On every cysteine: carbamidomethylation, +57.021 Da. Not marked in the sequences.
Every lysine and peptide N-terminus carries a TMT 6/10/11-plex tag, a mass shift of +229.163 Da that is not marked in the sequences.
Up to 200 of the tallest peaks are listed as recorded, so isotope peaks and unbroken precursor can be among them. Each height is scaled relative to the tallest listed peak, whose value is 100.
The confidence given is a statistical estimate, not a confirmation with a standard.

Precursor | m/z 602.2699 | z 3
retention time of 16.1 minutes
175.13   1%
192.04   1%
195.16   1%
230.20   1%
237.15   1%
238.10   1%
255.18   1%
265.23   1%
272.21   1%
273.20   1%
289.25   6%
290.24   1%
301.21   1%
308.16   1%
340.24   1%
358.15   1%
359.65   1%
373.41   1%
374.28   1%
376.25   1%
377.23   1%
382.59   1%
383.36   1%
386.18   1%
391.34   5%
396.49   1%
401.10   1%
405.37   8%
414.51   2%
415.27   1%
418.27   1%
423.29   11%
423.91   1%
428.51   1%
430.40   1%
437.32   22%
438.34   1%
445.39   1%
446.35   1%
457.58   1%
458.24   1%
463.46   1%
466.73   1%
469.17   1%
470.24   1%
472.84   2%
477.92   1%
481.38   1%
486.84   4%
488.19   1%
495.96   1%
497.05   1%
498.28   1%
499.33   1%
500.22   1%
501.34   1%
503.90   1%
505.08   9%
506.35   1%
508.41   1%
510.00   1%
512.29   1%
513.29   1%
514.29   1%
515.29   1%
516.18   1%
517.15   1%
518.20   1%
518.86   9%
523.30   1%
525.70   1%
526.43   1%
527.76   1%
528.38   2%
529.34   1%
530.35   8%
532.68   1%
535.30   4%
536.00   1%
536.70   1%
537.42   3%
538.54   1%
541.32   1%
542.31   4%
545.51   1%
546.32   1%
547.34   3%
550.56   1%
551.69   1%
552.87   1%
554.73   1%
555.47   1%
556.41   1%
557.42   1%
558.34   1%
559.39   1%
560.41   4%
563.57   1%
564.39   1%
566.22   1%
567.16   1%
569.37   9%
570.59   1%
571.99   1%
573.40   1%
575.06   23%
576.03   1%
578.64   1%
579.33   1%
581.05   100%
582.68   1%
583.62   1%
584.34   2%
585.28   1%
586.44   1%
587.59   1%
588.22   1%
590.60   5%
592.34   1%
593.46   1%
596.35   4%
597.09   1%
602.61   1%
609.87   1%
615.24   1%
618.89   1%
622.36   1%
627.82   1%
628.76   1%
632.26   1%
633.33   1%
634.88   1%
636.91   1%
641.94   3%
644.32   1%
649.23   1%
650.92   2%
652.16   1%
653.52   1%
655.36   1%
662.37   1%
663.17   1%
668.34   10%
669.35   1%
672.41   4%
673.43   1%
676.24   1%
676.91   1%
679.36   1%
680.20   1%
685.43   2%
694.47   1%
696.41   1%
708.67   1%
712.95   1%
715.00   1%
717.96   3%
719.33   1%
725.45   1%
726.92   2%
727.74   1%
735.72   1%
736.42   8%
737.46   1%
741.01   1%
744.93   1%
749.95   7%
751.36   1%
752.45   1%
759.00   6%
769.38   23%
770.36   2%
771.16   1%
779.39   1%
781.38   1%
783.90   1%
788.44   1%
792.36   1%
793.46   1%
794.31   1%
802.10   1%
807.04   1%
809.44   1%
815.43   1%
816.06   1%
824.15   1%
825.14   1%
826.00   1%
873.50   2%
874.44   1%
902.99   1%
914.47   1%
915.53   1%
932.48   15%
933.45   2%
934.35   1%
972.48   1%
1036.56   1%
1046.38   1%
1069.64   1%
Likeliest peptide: MM[+15.9949]NGGHYTYSENR (50%); M[+15.9949]MNGGHYTYSENR (45%)
These differ only in where the modification sits.
Protein: Parkinson disease protein 7 (PARK7, Q99497)
Residues: 133-145
Taxon: Homo sapiens
Fragment annotation, assuming the first:
  289.25 y2
  437.32 b6++
  518.86 b7++
  535.30 y8++
  560.41 b8-H2O++
  569.37 b8++
  596.35 parent-H2O+++
  641.94 b9-H2O++
  668.34 y5
  669.35 y5 isotope
  736.42 b5
  737.46 b5 isotope
  749.95 b11-H2O++
  759.00 b11++
  769.38 y6
  770.36 y6 isotope
  873.50 b6
  874.44 b6 isotope
  932.48 y7
  933.45 y7 isotope

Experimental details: Organism of origin: Homo sapiens. Sample conditions: run type: fraction series; strain: Jurkat; material: cells; health: T-cell acute lymphoblastic leukemia cell line; time: 4 hours; tmt channels: vehicle (DMSO) x3, ALV1 1 µM, ALV2 1 µM; fraction: 20. The peptides result from digestion with trypsin. Data were collected with CID fragmentation on Orbitrap Fusion Lumos. Fragments were measured at unit resolution, so match them within 0.5 m/z.